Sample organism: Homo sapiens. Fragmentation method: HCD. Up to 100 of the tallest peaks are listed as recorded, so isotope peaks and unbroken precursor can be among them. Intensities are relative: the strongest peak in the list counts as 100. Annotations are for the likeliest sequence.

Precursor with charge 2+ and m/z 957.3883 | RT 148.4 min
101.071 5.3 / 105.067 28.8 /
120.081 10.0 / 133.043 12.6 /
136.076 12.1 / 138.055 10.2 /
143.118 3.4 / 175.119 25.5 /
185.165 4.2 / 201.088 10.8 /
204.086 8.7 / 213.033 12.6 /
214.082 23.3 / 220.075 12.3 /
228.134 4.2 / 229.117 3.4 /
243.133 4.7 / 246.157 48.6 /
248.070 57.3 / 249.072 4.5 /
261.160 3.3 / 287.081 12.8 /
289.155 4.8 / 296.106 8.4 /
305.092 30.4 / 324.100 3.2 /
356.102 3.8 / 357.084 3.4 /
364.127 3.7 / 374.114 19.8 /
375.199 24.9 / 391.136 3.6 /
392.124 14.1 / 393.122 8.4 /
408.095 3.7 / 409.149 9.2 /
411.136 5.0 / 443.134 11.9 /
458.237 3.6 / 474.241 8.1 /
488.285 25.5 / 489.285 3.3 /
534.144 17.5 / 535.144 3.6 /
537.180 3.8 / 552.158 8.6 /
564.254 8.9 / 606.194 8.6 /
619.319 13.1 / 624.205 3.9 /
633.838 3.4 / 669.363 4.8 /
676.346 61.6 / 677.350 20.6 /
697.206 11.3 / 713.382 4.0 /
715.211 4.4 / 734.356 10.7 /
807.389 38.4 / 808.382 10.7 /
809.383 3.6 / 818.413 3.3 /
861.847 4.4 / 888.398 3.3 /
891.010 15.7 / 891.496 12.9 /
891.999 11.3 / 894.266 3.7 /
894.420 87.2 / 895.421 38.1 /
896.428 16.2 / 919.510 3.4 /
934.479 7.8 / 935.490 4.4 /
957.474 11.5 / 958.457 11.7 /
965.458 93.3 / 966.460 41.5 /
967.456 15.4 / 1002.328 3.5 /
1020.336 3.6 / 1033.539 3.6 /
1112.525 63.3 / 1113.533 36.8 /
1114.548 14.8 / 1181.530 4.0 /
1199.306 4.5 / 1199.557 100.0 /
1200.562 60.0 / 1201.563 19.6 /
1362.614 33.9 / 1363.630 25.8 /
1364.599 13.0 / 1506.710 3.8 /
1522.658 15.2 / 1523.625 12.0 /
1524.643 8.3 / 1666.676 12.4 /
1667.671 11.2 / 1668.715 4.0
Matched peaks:
m/z 175.119: y1
m/z 246.157: y2
m/z 375.199: y3
m/z 488.285: y4
m/z 619.319: y5
m/z 676.346: y6
m/z 807.389: y7
m/z 894.420: y8
m/z 965.458: y9
m/z 1112.525: y10
m/z 1199.557: y11
m/z 1362.614: y12
m/z 1522.658: y13
m/z 248.070: b2
m/z 305.092: b3
m/z 392.124: b4
m/z 552.158: b5
m/z 287.081: b3-H2O
m/z 374.114: b4-H2O
m/z 534.144: b5-H2O
m/z 697.206: b6-H2O
m/z 220.075: a2
m/z 364.127: a4
m/z 201.088: int. EA
m/z 243.133: int. LE
m/z 296.106: int. C[Carbamidomethyl]Y-CO
m/z 324.100: int. C[Carbamidomethyl]Y
m/z 393.122: int. SC[Carbamidomethyl]Y-H2O
m/z 411.136: int. SC[Carbamidomethyl]Y
m/z 120.081: immonium F
m/z 133.043: immonium C(cam)
m/z 136.076: immonium Y
m/z 249.072: b2 isotope
m/z 489.285: y4 isotope
m/z 535.144: b5-H2O isotope
m/z 677.350: y6 isotope
m/z 895.421: y8 isotope
m/z 896.428: y8 2nd isotope
m/z 966.460: y9 isotope
m/z 967.456: y9 2nd isotope
m/z 1113.533: y10 isotope
m/z 1200.562: y11 isotope
m/z 1201.563: y11 2nd isotope
Peptide matches: {"SC[Carbamidomethyl]GSC[Carbamidomethyl]YSFASMGMLEAR": 0.99}
Chemical formula: C77H120N22O27S4
Error: +2.3 ppm
Intensity explained: 72%
Bond coverage: 15 of 16
Source protein: Dipeptidyl peptidase 1 (CTSC, P53634)
Measured neutral mass: 1912.762 Da
Order not fixed by the main ion series: S1-C2